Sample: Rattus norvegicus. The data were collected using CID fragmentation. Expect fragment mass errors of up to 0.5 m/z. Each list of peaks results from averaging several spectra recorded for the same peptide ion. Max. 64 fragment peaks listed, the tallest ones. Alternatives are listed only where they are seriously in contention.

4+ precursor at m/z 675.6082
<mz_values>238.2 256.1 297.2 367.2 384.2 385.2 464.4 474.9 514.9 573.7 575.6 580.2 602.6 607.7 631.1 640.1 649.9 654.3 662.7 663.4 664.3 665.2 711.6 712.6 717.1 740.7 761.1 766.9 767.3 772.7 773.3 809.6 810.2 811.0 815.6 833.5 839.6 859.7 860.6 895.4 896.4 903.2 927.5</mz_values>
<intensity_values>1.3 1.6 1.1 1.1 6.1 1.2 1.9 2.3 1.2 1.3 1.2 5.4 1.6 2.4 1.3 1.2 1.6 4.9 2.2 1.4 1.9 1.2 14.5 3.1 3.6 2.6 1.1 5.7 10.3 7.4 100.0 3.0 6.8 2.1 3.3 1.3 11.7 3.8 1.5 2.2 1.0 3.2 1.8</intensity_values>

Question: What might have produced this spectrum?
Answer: SPAQPAGTGKSPAQPPAKTPGQQAGLEK (99%)

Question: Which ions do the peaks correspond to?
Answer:
y7: 773.3
y14 2+: 711.6
y26 3+: 839.6
b9: 767.3
b4: 384.2
y17 2+: 859.7
y25 3+: 815.6
y18 2+: 903.2
b10: 895.4
b4 isotope: 385.2
b10 isotope: 896.4

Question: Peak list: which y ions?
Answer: y7, y14, y17, y18, y25 and y26.

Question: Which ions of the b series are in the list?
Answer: b4, b9 and b10.

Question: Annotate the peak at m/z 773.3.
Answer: The peak at m/z 773.3 is assigned to y7, which represents the last 7 residues (QQAGLEK), charge 1+.

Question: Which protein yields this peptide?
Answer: Protein piccolo (Pclo, Q9JKS6), residues 291 to 318.